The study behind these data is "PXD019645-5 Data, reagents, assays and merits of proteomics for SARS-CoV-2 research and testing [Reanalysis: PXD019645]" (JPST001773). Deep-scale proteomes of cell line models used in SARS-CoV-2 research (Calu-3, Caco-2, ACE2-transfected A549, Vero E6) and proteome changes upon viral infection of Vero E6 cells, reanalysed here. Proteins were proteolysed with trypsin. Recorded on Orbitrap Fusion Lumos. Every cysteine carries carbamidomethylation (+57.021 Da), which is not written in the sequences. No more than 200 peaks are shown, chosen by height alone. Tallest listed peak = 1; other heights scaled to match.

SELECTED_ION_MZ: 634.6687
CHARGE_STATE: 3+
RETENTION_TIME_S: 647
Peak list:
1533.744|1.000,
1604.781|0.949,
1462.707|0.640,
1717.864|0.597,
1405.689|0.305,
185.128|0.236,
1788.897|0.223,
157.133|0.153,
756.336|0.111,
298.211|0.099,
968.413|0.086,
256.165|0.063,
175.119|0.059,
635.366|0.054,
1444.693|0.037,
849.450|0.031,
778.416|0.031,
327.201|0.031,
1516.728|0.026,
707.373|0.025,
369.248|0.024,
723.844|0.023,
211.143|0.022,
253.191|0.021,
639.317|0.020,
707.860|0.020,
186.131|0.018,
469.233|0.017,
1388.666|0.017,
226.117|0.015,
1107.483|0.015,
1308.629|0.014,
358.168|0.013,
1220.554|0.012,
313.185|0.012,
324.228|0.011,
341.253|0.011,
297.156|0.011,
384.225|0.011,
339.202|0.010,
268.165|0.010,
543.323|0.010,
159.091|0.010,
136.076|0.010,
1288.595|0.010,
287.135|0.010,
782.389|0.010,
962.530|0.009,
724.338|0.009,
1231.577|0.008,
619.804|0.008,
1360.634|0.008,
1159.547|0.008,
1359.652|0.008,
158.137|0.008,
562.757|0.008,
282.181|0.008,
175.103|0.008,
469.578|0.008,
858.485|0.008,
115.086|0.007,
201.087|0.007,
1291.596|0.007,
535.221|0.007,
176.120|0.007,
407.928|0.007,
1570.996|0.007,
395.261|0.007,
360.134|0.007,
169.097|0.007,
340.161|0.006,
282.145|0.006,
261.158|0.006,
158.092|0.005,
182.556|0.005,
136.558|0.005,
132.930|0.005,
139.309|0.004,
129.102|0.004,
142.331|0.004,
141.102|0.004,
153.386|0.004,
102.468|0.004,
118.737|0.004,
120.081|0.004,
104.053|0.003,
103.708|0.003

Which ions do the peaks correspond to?
175.119: y1 +R
756.336: y6
968.413: y8 +PD
562.757: y9^2 +R
1308.629: y11 +AL
1405.689: y12 +P
1462.707: y13 +G
1533.744: y14 +A
1604.781: y15 +A
1717.864: y16 +L
1788.897: y17 +A
185.128: b2 +LA
298.211: b3 +L
369.248: b4 +A
158.092: y1-NH3
287.135: y2-NH3
358.168: y3-NH3
1107.483: y9-NH3
1291.596: y11-NH3
1388.666: y12-NH3
1444.693: y13-H2O
1516.728: y14-NH3
157.133: a2
341.253: a4
141.102: int(PA-CO)
169.097: int(PA)
201.087: int(AE)
226.117: int(AGP)
256.165: int(ALA)
282.181: int(PAL)
297.156: int(AAGP)
313.185: int(LAAG)
327.201: int(ALAA)
339.202: int(GPAL)
104.053: imm(M)
136.076: imm(Y)
158.137: a2 13C
176.120: y1 13C
186.131: b2 13C

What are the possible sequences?
LALAAGPALRPDMSYAER
Reliability: very high
Lower-ranked matches: -

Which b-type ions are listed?
b2, b3 and b4.

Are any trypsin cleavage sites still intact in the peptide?
There are none.

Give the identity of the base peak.
m/z 1533.744 is identified as y14, representing the last 14 residues (AGPALRPDMSYAER), charge 1+.